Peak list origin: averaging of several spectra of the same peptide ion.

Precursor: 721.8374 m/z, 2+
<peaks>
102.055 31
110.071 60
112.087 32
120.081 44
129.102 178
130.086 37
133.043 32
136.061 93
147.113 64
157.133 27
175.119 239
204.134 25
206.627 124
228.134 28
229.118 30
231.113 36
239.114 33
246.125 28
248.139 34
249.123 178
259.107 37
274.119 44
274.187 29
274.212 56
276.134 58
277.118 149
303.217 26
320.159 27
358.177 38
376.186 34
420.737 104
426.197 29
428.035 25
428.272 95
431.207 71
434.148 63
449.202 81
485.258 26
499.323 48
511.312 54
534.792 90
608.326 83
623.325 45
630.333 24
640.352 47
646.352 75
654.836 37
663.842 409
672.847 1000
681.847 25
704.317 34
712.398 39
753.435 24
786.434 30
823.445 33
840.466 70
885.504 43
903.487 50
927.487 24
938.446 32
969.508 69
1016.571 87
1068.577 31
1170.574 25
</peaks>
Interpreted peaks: 175.12 -> y1+ | 428.27 -> y3+ | 938.45 -> y7+ | 277.12 -> b2+ | 376.19 -> b3+ | 511.31 -> y4-H3PO4+ | 640.35 -> y5-H3PO4+ | 753.44 -> y6-H3PO4+ | 840.47 -> y7-H3PO4+ | 420.74 -> y7-H3PO4++ | 969.51 -> y8-H3PO4+ | 485.26 -> y8-H3PO4++ | 1068.58 -> y9-H3PO4+ | 534.79 -> y9-H3PO4++ | 608.33 -> y10-H3PO4++ | 259.11 -> b2-H2O+ | 358.18 -> b3-H2O+ | 1170.57 -> b10-H3PO4+ | 102.06 -> a1+ | 249.12 -> a2+ | 672.85 -> parent-H3PO4++ | 229.12 -> VE internal | 112.09 -> Imm-R-NH3 | 120.08 -> Imm-F
Likeliest peptide: EFVESLET[Phospho]PRR
Confidence: 99%
Cleavages seen: 5 of 10
Organism: Escherichia coli
Residues whose order the peaks leave open: E1-F2, S5-T8, P9-R10

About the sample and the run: The analysed material came from Escherichia coli. The technique used to fragment the peptides was HCD.